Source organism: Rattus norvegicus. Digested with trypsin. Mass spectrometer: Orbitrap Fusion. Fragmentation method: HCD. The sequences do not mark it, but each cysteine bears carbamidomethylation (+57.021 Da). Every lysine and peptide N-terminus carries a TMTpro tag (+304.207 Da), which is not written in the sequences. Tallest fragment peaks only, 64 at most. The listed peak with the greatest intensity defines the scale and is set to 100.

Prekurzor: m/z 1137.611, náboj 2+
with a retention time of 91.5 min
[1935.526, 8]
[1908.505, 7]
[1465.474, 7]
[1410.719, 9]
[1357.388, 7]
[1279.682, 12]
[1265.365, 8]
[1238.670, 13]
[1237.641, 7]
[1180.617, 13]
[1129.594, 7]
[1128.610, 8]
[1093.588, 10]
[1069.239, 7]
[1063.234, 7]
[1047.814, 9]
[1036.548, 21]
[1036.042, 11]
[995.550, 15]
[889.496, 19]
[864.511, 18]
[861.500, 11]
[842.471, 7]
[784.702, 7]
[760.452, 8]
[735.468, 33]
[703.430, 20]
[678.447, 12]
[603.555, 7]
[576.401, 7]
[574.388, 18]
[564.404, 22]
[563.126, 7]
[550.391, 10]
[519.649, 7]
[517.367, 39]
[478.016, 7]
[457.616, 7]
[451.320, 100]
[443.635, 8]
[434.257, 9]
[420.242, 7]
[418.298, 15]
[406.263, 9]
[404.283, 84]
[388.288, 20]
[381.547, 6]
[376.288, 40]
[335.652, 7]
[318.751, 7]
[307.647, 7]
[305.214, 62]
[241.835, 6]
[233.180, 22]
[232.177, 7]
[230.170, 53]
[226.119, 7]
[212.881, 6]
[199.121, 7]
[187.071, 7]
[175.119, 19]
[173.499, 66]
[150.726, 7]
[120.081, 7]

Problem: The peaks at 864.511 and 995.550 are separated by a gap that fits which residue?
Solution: The spacing of 131.039 matches methionine (M), whose residue mass is 131.040.

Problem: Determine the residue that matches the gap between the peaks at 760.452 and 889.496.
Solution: Observed 129.044, residue mass 129.043, matched to glutamate (E).

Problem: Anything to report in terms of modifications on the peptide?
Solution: No reportable modification.

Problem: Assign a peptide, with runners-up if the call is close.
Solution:
1. VLGEGEFGSVMEGNLK (confidence 0.90)

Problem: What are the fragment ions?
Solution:
- 451.320: y1+ +K
- 564.404: y2+ +L
- 678.447: y3+ +N
- 735.468: y4+ +G
- 864.511: y5+ +E
- 995.550: y6+ +M
- 1238.670: y9+ +GSV
- 404.283: b1+ +V
- 517.367: b2+ +L
- 574.388: b3+ +G
- 703.430: b4+ +E
- 760.452: b5+ +G
- 889.496: b6+ +E
- 1093.588: b8+ +FG
- 1180.617: b9+ +S
- 1279.682: b10+ +V
- 1410.719: b11+ +M
- 376.288: a1+
- 861.500: a6+
- 1128.610: p-H2O++
- 187.071: int GE
- 120.081: imm F
- 305.214: tag ion

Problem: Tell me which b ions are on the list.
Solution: b1, b2, b3, b4, b5, b6, b8, b9, b10 and b11.